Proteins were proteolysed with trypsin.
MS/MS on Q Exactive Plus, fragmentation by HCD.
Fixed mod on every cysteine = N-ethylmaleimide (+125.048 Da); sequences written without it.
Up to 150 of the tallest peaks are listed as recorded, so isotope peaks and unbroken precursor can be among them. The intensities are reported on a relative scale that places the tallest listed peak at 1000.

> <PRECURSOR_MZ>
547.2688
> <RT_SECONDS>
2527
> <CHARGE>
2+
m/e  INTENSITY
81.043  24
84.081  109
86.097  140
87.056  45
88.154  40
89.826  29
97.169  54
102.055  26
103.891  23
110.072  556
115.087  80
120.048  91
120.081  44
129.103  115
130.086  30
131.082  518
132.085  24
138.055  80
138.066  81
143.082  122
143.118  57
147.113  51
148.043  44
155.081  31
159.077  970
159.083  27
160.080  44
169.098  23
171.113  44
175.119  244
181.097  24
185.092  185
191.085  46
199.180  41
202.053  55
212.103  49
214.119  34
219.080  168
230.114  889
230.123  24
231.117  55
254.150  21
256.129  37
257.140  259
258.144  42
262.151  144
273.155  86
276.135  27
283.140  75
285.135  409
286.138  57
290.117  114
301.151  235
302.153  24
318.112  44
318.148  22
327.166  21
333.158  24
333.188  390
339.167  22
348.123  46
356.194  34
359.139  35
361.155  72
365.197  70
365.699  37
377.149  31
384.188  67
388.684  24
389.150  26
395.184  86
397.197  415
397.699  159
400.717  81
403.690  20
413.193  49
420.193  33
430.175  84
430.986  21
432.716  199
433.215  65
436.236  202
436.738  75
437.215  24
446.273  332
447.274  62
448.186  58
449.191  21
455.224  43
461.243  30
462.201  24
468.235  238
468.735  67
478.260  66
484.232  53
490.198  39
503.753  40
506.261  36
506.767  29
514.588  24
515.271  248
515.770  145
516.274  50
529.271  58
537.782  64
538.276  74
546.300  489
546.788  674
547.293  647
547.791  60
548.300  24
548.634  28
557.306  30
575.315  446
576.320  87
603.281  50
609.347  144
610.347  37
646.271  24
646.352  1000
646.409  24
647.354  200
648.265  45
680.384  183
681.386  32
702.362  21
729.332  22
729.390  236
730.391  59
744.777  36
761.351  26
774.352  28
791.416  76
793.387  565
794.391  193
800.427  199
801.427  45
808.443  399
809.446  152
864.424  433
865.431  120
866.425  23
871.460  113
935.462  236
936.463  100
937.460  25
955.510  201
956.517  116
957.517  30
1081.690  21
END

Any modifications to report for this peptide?
Yes, modified as follows: oxidation on M5.

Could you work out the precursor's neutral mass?
1092.523 Da, where the mass equals 2 times (m/z − 1.00728).

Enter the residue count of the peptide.
The peptide has 11 residues.

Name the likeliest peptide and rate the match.
SAAAM(ox)AEIASR
Match confidence: very strong, 99%

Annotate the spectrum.
y6 646.352 | b2 159.077 | b3 230.114 | y7 793.387 | a2 131.082 | y5 575.315 | y8 864.424 | y7++ 397.197 | y3 333.188 | y4 446.273 | parent-CH4SO++ 515.271 | y1 175.119 | y9++ 468.235 | y7-CH4SO 729.390 | y9 935.462 | b4 301.151 | y9-CH4SO++ 436.236 | y6 isotope 647.354 | y8-CH4SO 800.427 | y8++ 432.716 | y7 isotope 794.391 | int(AM(ox)) 219.080 | y7++ isotope 397.699 | parent-CH4SO++ isotope 515.770 | y2 262.151 | immonium L/I 86.097 | int(AA) 143.082 | y8 isotope 865.431 | int(AAM(ox)) 290.117 | y9-CH4SO 871.460 | y9 isotope 936.463 | y5 isotope 576.320 | a4 273.155 | b5-H2O 430.175 | y8-CH4SO++ 400.717 | int(AA-CO) 115.087 | b4-H2O 283.140 | y9-CH4SO++ isotope 436.738 | int(AAAM(ox)) 361.155 | y7-CH4SO++ 365.197 | b5-CH4SO 384.188 | y9++ isotope 468.735 | y8++ isotope 433.215 | y4 isotope 447.274 | y7-CH4SO isotope 730.391 | b5 448.186 | b3 isotope 231.117 | parent-CH4SO++ 2nd isotope 516.274 | b3-H2O 212.103 | int(M(ox)AE) 348.123 | int(AM(ox)-CO) 191.085 | y8-CH4SO isotope 801.427 | b7 648.265 | b2 isotope 160.080 | b6-CH4SO 455.224 | y10++ 503.753 | y7-CH4SO++ isotope 365.699 | int(AAA) 214.119 | a5 420.193 | y5-H2O 557.306 | immonium E 102.055 | b8 761.351 | y9 2nd isotope 937.460 | y7-NH3++ 388.684 | b4 isotope 302.153 | a2 isotope 132.085 | b5 isotope 449.191

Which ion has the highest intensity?
The peak at m/z 646.352 comes from y6, that is, the last 6 residues (AEIASR), charge 1+.

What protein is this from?
Large proline-rich protein BAG6 (clone 2.45, B7Z0D3), residues 513 to 523; it is shared, with other genes numbering 2.

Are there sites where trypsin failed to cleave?
The peptide contains none.